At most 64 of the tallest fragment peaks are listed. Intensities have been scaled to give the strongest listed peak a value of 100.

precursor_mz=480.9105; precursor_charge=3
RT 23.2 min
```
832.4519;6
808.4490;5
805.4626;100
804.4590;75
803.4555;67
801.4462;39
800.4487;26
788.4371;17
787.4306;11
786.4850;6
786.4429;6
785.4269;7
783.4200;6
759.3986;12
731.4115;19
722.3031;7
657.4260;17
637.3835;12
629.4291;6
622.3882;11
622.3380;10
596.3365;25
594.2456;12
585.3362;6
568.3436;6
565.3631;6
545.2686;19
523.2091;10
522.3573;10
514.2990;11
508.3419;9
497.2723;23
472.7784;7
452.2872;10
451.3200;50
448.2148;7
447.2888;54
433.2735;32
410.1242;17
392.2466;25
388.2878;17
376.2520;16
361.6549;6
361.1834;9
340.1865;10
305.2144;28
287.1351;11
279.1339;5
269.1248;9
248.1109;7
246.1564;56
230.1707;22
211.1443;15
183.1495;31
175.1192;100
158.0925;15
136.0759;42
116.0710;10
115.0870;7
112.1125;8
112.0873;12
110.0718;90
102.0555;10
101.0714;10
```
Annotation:
175.12,y1
246.16,y2
361.18,y3
448.21,y4
545.27,y5
433.27,b1
596.34,b2
759.40,b3
158.09,y1-NH3
568.34,a2
731.41,a3
101.07,Q immonium
110.07,H immonium
112.09,R-NH3 immonium
136.08,Y immonium
305.21,tag ion
Proposed sequence: (tmtpro)-QYYHPSN(deam)AR
ID confidence: very high, 99%
Runners-up: -
Modifications: a TMTpro tag on the N-terminus and deamidation on N7
Chemical formula: C58[13C]7H94N16[15N]2O19
Calculated mass: 1439.7118 Da
Precursor mass error: -1.5 ppm
Share of listed intensity explained: 36%
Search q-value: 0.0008

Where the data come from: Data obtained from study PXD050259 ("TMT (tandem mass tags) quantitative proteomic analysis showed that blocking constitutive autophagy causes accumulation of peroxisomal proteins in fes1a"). Source organism: Arabidopsis thaliana. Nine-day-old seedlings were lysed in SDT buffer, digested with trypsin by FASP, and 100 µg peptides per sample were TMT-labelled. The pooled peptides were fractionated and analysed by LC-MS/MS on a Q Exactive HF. Experimental condition: material: seedlings; medium: MS solid medium. Digestion enzyme: trypsin. The measurements used Q Exactive HF as the mass spectrometer and HCD for fragmentation.